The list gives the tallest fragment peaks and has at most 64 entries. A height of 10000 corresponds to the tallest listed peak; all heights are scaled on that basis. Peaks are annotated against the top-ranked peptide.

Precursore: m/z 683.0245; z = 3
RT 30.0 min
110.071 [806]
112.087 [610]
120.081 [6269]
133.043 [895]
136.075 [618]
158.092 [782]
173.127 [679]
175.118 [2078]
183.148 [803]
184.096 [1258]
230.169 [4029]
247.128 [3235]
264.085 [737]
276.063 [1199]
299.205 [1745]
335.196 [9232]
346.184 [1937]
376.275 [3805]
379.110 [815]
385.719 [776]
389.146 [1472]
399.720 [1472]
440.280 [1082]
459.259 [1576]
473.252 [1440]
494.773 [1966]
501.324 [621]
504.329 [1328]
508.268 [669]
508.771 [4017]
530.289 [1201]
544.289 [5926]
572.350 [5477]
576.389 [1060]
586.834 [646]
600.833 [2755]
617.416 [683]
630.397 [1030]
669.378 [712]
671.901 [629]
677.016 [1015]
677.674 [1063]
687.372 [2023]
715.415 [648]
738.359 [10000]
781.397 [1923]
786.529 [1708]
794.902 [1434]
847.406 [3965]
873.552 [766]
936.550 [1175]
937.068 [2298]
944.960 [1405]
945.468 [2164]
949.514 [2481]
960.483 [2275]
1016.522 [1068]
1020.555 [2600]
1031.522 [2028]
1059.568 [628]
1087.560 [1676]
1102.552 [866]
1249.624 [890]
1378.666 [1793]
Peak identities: imm(R-NH3) 112.087 | imm(F) 120.081 | imm(C(cam)) 133.043 | y1-NH3+ 158.092 | y1+ 175.118 | tag ion 230.169 | C(cam)D internal 276.063 | b4++ 335.196 | y3+ 346.184 | LC(cam)D internal 389.146 | b5++ 399.720 | b2-NH3+ 440.280 | y4+ 459.259 | b6++ 473.252 | b7++ 508.771 | b8++ 544.289 | y5+ 572.350 | b9++ 600.833 | b4+ 669.378 | precursor-H2O+++ 677.016 | y6+ 687.372 | b11++ 738.359 | b5-NH3+ 781.397 | b12++ 794.902 | y7+ 847.406 | y8+ 960.483 | b7+ 1016.522 | y9+ 1031.522 | a8+ 1059.568 | b8+ 1087.560 | y10+ 1102.552 | y11+ 1249.624 | y12+ 1378.666
Leading candidate: (tmt)-ARPDEFAALC(cam)DLLGNR
Certainty: 99%
Mods: a TMT 6/10/11-plex tag on the N-terminus and carbamidomethylation on C10
Formula: C85[13C]4H144N25[15N]O27S
Monoisotopic mass: 2046.0519 Da
Precursor mass error: -0.1 ppm
Explained intensity: 67%
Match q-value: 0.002
Protein match: Protein transport protein Sec31A (SEC31A, Q5F3X8)
Protein positions: 666-681
Species: Gallus gallus
Measured neutral mass: 2046.052 Da
Stretches of unproven order: A1-D4, G14-N15

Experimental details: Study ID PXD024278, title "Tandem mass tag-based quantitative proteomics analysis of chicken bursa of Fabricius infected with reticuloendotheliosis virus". This one is from Gallus gallus. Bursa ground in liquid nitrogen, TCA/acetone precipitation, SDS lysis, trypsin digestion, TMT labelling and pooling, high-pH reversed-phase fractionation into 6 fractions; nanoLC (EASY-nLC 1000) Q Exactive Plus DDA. Sample conditions: strain: specific-pathogen-free chicken; material: bursa of Fabricius; fraction: 5. Digestion of the proteins employed trypsin. Note that the data were acquired on Q Exactive Plus with HCD fragmentation.